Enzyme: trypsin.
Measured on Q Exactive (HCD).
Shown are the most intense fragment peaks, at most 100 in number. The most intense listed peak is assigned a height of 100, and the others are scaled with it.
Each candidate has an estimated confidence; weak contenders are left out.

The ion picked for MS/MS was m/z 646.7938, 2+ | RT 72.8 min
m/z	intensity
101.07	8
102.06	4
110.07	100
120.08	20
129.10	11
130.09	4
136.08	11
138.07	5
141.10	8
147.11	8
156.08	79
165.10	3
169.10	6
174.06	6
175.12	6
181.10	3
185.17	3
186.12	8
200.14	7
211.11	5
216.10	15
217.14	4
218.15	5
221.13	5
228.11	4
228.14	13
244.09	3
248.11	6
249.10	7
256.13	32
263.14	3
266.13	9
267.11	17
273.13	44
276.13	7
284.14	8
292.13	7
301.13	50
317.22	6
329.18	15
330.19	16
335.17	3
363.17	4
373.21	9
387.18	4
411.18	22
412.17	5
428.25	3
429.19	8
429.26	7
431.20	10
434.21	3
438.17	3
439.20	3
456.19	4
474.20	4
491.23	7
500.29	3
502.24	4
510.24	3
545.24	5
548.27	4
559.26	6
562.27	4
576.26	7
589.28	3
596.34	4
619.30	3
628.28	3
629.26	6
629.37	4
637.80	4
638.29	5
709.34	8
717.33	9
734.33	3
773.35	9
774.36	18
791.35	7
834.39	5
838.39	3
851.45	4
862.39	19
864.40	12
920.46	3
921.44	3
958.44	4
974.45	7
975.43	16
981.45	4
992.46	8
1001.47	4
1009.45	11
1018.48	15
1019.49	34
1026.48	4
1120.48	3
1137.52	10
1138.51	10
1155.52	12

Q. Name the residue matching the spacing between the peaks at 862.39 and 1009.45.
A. Delta = 147.06; match: phenylalanine (F) (residue mass 147.07).

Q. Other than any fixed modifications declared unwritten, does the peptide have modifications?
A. No.

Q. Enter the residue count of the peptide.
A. 11 residues long.

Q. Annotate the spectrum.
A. 101.07 [Q immonium], 110.07 [H immonium], 120.08 [F immonium], 136.08 [Y immonium], 138.07 [y1-H2O], 156.08 [y1], 216.10 [internal ASG], 266.13 [y2-H2O], 267.11 [y2-NH3], 273.13 [a2], 276.13 [internal QF], 284.14 [y2], 292.13 [internal YQ], 301.13 [b2], 363.17 [internal FASG], 387.18 [b7-H2O++], 411.18 [b3-H2O], 429.19 [b3], 431.20 [y3], 434.21 [internal QFAS], 502.24 [y4], 548.27 [a4], 559.26 [y5], 576.26 [b4], 628.28 [y6-H2O], 629.26 [y6-NH3], 717.33 [y7], 734.33 [b6], 791.35 [b7], 834.39 [a8], 862.39 [b8], 864.40 [y8], 974.45 [y9-H2O], 975.43 [y9-NH3], 981.45 [a9], 992.46 [y9], 1009.45 [b9], 1120.48 [b10-NH3], 1137.52 [b10], 1138.51 [y10-NH3], 1155.52 [y10]

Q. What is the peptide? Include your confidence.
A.
  HYQFASGAFQH, 99%

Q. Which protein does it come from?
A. Programmed cell death 6-interacting protein (PDCD6IP, Q5ZJ70, Gallus gallus), residues 151 to 161.

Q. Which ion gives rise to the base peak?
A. The annotation at m/z 110.07 is H immonium, which stands for the immonium ion of histidine.

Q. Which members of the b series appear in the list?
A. b2, b3, b4, b6, b7, b8, b9 and b10.

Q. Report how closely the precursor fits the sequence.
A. That is an error of -0.3 ppm, since the calculated m/z is 646.7940.